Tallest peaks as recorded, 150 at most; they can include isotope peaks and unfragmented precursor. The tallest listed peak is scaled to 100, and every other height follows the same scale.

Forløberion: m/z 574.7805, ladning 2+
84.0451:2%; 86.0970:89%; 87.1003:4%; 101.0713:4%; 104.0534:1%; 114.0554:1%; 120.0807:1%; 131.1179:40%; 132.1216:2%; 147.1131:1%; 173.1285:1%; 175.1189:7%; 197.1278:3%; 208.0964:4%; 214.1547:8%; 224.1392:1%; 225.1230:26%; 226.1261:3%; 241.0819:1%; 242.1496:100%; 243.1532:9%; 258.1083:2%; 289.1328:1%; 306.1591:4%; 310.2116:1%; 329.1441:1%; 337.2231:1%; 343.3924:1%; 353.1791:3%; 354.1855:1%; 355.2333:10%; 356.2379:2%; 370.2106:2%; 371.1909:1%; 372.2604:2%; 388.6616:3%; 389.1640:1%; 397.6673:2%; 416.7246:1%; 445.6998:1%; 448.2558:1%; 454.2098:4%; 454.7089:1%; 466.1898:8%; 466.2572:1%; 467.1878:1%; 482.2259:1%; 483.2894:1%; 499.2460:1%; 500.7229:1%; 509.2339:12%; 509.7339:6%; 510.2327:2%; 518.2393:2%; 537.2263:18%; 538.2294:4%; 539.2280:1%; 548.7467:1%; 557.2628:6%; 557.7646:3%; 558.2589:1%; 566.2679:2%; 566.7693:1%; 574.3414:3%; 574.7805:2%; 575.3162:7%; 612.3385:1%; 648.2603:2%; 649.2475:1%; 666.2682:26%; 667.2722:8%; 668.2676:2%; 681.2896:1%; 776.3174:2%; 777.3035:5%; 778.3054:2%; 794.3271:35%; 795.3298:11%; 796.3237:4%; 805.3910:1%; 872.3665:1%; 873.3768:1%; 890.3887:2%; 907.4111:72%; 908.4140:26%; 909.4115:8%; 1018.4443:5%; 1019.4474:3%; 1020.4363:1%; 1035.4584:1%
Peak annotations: 175.1189 = y1 | 306.1591 = y2 | 466.1898 = y3 | 537.2263 = y4 | 666.2682 = y5 | 794.3271 = y6 | 397.6673 = y6^2 | 907.4111 = y7 | 454.2098 = y7^2 | 518.2393 = y8^2 | 242.1496 = b2 | 355.2333 = b3 | 483.2894 = b4 | 612.3385 = b5 | 289.1328 = y2-NH3 | 648.2603 = y5-H2O | 649.2475 = y5-NH3 | 776.3174 = y6-H2O | 777.3035 = y6-NH3 | 388.6616 = y6-H2O^2 | 890.3887 = y7-NH3 | 445.6998 = y7-NH3^2 | 1018.4443 = y8-NH3 | 509.2339 = y8-H2O^2 | 224.1392 = b2-H2O | 225.1230 = b2-NH3 | 337.2231 = b3-H2O | 214.1547 = a2 | 566.2679 = p-NH3^2 | 574.7805 = p^2 | 258.1083 = internal QE | 329.1441 = internal QEA | 353.1791 = internal LQE-H2O | 370.2106 = internal QLQ | 371.1909 = internal LQE | 84.0451 = imm. E-H2O | 86.0970 = imm. L/I | 101.0713 = imm. Q | 104.0534 = imm. M | 87.1003 = imm. L/I+i | 226.1261 = b2-NH3+i | 243.1532 = b2+i | 354.1855 = internal LQE-H2O+i | 356.2379 = b3+i | 389.1640 = y6-H2O^2+i | 454.7089 = y7^2+i | 509.7339 = y8-H2O^2+i | 510.2327 = y8-H2O^2+2i | 538.2294 = y4+i | 539.2280 = y4+2i | 566.7693 = p-NH3^2+i | 667.2722 = y5+i | 778.3054 = y6-NH3+i | 795.3298 = y6+i | 908.4140 = y7+i | 909.4115 = y7+2i | 1019.4474 = y8-NH3+i
Sequence: LQLQEAC(cam)MR [confident, 99%]
Mods: carbamidomethylation on C7; Elemental formula: C46H81N15O15S2; Calculated mass: 1147.5478 Da; Precursor mass error: -1.2 ppm; Organism: Homo sapiens; Residues the ladder does not order: none

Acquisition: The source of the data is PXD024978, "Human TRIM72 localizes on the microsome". The origin of the sample is Homo sapiens. Streptactin affinity purification of 2xStrep-TRIM72 from HEK293T, Superose 6 SEC; microvesicle fraction lysed in SDS, FASP trypsin digest; nano-LC C18 Q Exactive top10 DDA; SEQUEST search of human UniProt. Sample conditions: strain: HEK293T; material: TRIM72-bound microvesicle fraction (size exclusion chromatography); genotype: overexpression of 2xStrep-tagged human TRIM72; time: 48 h after transfection; extract: streptactin affinity purification and size exclusion fraction, FASP digest. The digestion used trypsin. The mass spectrometer used was Q Exactive, with HCD as the fragmentation method.